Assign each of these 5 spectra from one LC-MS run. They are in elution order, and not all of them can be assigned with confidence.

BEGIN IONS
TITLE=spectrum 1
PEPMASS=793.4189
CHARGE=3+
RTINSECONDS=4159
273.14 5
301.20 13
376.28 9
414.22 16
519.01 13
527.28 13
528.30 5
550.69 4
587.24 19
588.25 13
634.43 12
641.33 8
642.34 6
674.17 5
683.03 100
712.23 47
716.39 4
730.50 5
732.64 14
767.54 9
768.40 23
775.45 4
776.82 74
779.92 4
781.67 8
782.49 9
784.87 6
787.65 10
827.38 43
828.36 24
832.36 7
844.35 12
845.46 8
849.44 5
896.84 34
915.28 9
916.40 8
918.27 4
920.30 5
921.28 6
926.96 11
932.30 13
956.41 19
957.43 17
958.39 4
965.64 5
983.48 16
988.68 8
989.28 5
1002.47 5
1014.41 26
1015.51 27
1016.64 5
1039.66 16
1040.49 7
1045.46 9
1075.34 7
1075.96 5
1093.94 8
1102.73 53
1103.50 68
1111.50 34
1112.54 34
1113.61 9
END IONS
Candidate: [TMT6plex]-ALINADELASDVAGAEALLDR and a sodium ion in place of a proton (+21.982 Da), position not fixed by the fragments - good, 90%
From protein: Spectrin alpha chain, non-erythrocytic 1 (SPTAN1, Q13813)
Interpreted peaks: 587.24 y5; 716.39 y6; 844.35 y8; 915.28 y9; 1014.41 y10; 776.82 y15²⁺; 983.48 y19²⁺; 1039.66 y20²⁺; 301.20 b1; 414.22 b2; 527.28 b3; 641.33 b4; 712.23 b5; 827.38 b6; 683.03 b11²⁺; 732.64 b12²⁺; 896.84 b16²⁺; 932.30 b17²⁺; 1045.46 b19²⁺; 1102.73 b20²⁺; 273.14 a1; 528.30 b3 13C; 828.36 b6 13C; 845.46 y8 13C

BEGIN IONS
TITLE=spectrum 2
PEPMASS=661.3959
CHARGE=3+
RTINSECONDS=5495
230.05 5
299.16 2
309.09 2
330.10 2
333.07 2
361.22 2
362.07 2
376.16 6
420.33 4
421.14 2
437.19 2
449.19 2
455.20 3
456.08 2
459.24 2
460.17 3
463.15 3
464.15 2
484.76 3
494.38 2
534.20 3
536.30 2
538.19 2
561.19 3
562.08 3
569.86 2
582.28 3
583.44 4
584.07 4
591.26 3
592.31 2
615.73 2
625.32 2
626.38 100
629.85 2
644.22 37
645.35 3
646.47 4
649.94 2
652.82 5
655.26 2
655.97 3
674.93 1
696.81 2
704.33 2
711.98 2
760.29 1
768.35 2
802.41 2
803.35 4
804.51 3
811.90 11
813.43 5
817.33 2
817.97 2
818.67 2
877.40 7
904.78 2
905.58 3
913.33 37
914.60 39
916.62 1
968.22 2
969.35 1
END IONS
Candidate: [TMT6plex]-MSLLQLVEILQSK[TMT6plex] plus a sodium ion in place of a proton (+21.982 Da), site not determined - tentative, 40%
Interpreted peaks: 376.16 y1; 463.15 y2; 591.26 y3; 704.33 y4; 817.33 y5; 484.76 y6²⁺; 534.20 y7²⁺; 811.90 y12²⁺; 361.22 b1; 561.19 b3; 802.41 b5; 583.44 b8²⁺

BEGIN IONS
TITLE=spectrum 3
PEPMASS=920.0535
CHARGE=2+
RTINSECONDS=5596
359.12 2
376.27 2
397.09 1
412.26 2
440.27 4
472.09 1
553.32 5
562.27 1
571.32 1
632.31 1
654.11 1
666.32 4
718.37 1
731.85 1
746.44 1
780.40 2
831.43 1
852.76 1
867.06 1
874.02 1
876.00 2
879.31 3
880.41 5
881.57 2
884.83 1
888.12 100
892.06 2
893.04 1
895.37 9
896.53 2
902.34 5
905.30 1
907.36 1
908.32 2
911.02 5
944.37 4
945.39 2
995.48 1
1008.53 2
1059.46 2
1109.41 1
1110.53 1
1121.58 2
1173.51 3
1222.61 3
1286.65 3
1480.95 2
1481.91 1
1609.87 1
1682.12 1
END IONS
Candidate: [TMT6plex]-PLLLNDLLM[Oxidation]VLSPR - firm, 99%
Molecular formula: C81[13C]4H148N19[15N]O22S | Precursor mass error: +1.2 ppm | From protein: Clathrin heavy chain 1 (CLTC, Q00610)
Interpreted peaks: 359.12 y3; 944.37 y8; 1173.51 y10; 1286.65 y11; 440.27 b2; 553.32 b3; 666.32 b4; 780.40 b5; 895.37 b6; 1008.53 b7; 1121.58 b8; 1480.95 b11; 911.02 precursor-H2O²⁺; 896.53 b6 13C; 945.39 y8 13C; 1481.91 b11 13C

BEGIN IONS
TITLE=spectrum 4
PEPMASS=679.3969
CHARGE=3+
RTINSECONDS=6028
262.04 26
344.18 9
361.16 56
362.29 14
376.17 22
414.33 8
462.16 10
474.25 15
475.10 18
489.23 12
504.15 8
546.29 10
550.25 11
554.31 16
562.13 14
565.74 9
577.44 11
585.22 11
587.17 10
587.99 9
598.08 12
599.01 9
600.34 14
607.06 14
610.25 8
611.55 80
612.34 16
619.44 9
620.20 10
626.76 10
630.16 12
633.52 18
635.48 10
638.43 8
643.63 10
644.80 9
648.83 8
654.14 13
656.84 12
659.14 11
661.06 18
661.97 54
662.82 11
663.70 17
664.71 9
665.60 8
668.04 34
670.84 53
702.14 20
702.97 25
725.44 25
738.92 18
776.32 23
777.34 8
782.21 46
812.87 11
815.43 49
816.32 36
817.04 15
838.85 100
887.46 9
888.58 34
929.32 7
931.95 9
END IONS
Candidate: [TMT6plex]-AIFSQFGQILDILVSR - good, 90%
Molecular formula: C92[13C]4H155N22[15N]O25 | Precursor mass error: +1.0 ppm | From protein: U1 small nuclear ribonucleoprotein A (SNRPA, P09012)
Interpreted peaks: 262.04 y2; 361.16 y3; 474.25 y4; 587.17 y5; 815.43 y7; 776.32 b5; 611.55 b9²⁺; 668.04 b10²⁺; 725.44 b11²⁺; 782.21 b12²⁺; 838.85 b13²⁺; 362.29 y3 13C; 777.34 b5 13C

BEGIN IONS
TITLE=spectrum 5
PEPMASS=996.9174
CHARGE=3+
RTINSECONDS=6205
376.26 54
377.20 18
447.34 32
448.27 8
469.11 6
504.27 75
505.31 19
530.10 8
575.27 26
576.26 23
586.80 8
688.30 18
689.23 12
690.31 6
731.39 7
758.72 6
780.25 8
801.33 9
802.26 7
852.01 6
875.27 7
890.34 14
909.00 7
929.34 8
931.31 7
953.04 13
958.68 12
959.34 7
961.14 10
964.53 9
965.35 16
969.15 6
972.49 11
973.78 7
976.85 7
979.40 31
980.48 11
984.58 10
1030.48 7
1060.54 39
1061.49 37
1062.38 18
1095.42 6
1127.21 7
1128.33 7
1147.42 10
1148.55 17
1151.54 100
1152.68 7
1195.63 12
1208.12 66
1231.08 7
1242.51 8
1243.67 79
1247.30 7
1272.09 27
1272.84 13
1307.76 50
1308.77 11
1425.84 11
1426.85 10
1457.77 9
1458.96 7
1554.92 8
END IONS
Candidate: [TMT6plex]-GTLM[Oxidation]ELGISPIVTSGLIMQLLAGAK[TMT6plex] at M+1 - tentative, 60%; else [TMT6plex]-GTLM[Oxidation]ELGISPIVTSGLIMQ[Deamidated]LLAGAK[TMT6plex] - speculative, 25%
Interpreted peaks (top candidate): 376.26 y1; 447.34 y2; 504.27 y3; 575.27 y4; 688.30 y5; 801.33 y6; 890.34 b6; 1147.42 b9; 1030.48 b18²⁺; 964.53 y17²⁺ or b17²⁺; 1060.54 y8 or b8; 377.20 y1 13C; 448.27 y2 13C; 505.31 y3 13C

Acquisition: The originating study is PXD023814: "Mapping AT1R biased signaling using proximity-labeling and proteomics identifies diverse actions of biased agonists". The sample analysed here came from Homo sapiens. Conditions of this sample: material: cells (streptavidin-enriched proximity-labeled proteins); genotype: doxycycline-inducible AT1R-APEX overexpression; extract: biotin-streptavidin enrichment; method: TMT multiplexed labeling, Orbitrap. The digest was prepared with trypsin. Dissociation method: CID. MS2 resolution: low (0.5 m/z tolerance).